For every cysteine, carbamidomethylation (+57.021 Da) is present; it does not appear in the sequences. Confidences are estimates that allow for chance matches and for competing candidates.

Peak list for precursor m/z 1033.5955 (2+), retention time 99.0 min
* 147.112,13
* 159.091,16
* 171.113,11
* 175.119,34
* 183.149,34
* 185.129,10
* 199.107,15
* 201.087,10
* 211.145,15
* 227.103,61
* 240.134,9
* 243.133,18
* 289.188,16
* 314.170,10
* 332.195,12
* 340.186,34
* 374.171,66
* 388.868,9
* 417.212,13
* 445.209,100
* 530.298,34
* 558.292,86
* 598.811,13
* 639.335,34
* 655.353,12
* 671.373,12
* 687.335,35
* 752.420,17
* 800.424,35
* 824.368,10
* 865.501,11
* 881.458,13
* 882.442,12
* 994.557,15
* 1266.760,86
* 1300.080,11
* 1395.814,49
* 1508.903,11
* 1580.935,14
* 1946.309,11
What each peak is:
- 445.209: internal PEFA
- 558.292: b5
- 1266.760: y12
- 374.171: internal PEF
- 1395.814: y13
- 800.424: b7
- 687.335: internal PEFAIE
- 639.335: internal PEVALE
- 340.186: b3
- 183.149: a2
- 530.298: a5
- 289.188: y3
- 211.145: b2
- 147.112: y1
- 671.373: b6
- 332.195: internal FAI
- 1508.903: y14
- 314.170: internal AIE
Suggested sequence: IPEFAIEPEVALELLIAAK, probability 90%
Modifications: none | Molecular formula: C98H160N20O28 | Calculated mass: 2065.1711 Da | Intensity explained: 66% | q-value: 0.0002 | Protein: Elongin-C (PTTT1_LOCUS2970, A0A8J9X0Z1) | Residues: 80-98 | Organism: Phaeodactylum tricornutum | Neutral mass: 2065.176 Da

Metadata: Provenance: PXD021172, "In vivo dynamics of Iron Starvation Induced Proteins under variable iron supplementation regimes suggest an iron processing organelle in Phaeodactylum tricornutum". organism=Phaeodactylum tricornutum. Conditions of this sample: material: cells. Protease: trypsin. Acquisition was done on Q Exactive Plus.